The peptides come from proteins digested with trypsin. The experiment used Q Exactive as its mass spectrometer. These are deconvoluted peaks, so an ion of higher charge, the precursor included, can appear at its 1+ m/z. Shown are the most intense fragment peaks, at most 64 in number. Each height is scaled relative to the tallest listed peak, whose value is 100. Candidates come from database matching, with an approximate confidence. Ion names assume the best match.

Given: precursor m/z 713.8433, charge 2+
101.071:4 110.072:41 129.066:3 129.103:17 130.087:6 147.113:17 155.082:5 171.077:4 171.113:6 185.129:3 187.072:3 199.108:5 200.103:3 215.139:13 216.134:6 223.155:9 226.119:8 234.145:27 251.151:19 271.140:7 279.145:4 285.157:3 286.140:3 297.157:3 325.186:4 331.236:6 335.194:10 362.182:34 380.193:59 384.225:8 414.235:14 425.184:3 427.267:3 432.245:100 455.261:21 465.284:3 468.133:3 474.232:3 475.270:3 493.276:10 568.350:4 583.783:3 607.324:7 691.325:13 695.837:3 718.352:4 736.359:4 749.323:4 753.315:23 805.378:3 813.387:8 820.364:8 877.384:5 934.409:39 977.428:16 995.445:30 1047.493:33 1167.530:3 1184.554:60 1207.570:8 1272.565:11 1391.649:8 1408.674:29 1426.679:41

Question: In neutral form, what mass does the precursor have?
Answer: Neutral mass = 2 × (m/z − 1.00728) = 1425.672 Da.

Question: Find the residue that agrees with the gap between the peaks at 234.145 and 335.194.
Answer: Observed 101.049, residue mass 101.048, matched to threonine (T).

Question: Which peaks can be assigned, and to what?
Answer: immonium H 110.07; y1-H2O 129.10; y1-NH3 130.09; y1 147.11; internal PT-CO 171.11; internal PT 199.11; a2 215.14; y2-H2O 216.13; internal IH-CO 223.16; y2 234.15; internal IH 251.15; internal PTS 286.14; y3 335.19; b3-H2O 362.18; b3 380.19; y4-H2O 414.24; y4 432.25; a4 465.28; b4-H2O 475.27; b4 493.28; b5 607.32; y7 691.33; b6-H2O 718.35; b6 736.36; b7-H2O 805.38; y8 820.36; y9 934.41; b9-H2O 977.43; b9 995.45; y10 1047.49; y11-NH3 1167.53; y11 1184.55; precursor 1426.68

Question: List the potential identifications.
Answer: EIHLNESGDPTSK
Confidence: 0.99

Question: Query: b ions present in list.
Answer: b3, b4, b5, b6 and b9.

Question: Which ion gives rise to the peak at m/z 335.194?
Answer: The ion y3 accounts for m/z 335.194: the last 3 residues (TSK), charge 1+.

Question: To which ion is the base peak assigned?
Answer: It is y4 at m/z 432.245: the last 4 residues (PTSK), charge 1+.